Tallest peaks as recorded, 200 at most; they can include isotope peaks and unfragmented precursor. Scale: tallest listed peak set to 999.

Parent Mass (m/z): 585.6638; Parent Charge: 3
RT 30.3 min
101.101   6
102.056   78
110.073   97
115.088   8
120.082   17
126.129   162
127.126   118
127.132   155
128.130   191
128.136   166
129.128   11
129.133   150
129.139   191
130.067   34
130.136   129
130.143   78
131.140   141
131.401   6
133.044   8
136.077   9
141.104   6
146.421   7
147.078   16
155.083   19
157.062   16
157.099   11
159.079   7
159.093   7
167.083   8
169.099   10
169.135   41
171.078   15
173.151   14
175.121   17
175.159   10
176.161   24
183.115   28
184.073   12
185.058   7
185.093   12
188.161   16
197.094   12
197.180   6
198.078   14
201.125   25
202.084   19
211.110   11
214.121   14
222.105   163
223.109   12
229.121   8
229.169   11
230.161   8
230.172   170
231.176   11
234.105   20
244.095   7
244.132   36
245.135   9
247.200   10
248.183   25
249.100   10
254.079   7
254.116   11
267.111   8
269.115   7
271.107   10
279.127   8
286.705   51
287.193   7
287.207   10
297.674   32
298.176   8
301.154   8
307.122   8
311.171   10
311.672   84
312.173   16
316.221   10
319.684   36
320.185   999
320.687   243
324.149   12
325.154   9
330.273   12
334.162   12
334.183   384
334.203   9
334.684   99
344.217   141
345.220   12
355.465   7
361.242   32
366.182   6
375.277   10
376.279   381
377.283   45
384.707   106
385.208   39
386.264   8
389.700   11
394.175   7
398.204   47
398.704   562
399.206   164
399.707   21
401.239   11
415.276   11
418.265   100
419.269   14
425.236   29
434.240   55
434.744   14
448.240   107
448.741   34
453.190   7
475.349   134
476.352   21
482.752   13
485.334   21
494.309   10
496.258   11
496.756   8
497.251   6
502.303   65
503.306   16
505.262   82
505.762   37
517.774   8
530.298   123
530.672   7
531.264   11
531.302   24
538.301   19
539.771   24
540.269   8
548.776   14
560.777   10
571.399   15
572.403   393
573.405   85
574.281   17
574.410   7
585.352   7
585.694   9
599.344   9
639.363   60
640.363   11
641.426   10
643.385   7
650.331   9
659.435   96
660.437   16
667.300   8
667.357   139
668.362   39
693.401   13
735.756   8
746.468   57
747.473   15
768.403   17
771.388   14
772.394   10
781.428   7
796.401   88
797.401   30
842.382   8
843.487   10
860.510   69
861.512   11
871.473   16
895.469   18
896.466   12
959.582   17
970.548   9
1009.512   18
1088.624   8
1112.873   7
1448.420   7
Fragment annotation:
* 376.28 = y1
* 475.35 = y2
* 572.40 = y3
* 286.71 = y3 2+
* 659.44 = y4
* 746.47 = y5
* 860.51 = y6
* 959.58 = y7
* 1088.62 = y8
* 344.22 = b1
* 530.30 = b2
* 667.36 = b3
* 334.18 = b3 2+
* 796.40 = b4
* 398.70 = b4 2+
* 895.47 = b5
* 448.24 = b5 2+
* 1009.51 = b6
* 505.26 = b6 2+
* 548.78 = b7 2+
* 641.43 = y4-H2O
* 843.49 = y6-NH3
* 650.33 = b3-NH3
* 389.70 = b4-H2O 2+
* 496.26 = b6-H2O 2+
* 539.77 = b7-H2O 2+
* 316.22 = a1
* 502.30 = a2
* 639.36 = a3
* 768.40 = a4
* 157.10 = SP-CO internal
* 167.08 = SP-H2O internal
* 184.07 = NS-H2O internal
* 185.09 = SP internal
* 201.13 = EV-CO internal
* 202.08 = NS internal
* 211.11 = EV-H2O internal
* 214.12 = VN internal
* 229.12 = EV internal
* 249.10 = HE-H2O internal
* 267.11 = HE internal
* 301.15 = VNS internal
* 324.15 = WH internal
* 366.18 = HEV internal
* 453.19 = WHE internal
* 102.06 = Imm-E
* 110.07 = Imm-H
* 159.09 = Imm-W
* 230.17 = whole tag
* 126.13 = reporter
* 127.13 = reporter
* 127.13 = reporter
* 128.13 = reporter
* 128.14 = reporter
* 129.13 = reporter
* 129.13 = reporter
* 129.14 = reporter
* 130.14 = reporter
* 130.14 = reporter
* 131.14 = reporter
* 231.18 = whole tag 13C
* 287.21 = y3 2+ 13C
* 334.68 = b3 2+ 13C
* 345.22 = b1 13C
* 377.28 = y1 13C
* 399.21 = b4 2+ 13C
* 399.71 = b4 2+ 13C2
* 448.74 = b5 2+ 13C
* 476.35 = y2 13C
* 496.76 = b6-H2O 2+ 13C
* 503.31 = a2 13C
* 505.76 = b6 2+ 13C
* 531.30 = b2 13C
* 540.27 = b7-H2O 2+ 13C
* 573.41 = y3 13C
* 574.41 = y3 13C2
* 640.36 = a3 13C
* 660.44 = y4 13C
* 668.36 = b3 13C
* 747.47 = y5 13C
* 797.40 = b4 13C
* 861.51 = y6 13C
* 896.47 = b5 13C
Putative IDs:
- (tmt)-NWHEVNSSPVK(tmt) [99%]
Modified residues: a TMT 6/10/11-plex tag on the N-terminus and a TMT 6/10/11-plex tag on K11
Calculated mass: 1753.9517 Da
Precursor mass error: +10.2 ppm
Matched intensity: 66%
Source protein: Myomesin 2 (Myom2, Q14BI5)
Residues: 756-766
Precursor neutral mass: 1753.970 Da

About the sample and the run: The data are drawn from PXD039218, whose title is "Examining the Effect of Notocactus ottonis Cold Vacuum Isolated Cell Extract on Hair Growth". The sample: organism: Mus musculus; material: skin; treatment: vehicle (propylene glycol, ethanol, water); time: 1 week; fraction: 4. Protease: trypsin. Acquired on Q Exactive with HCD.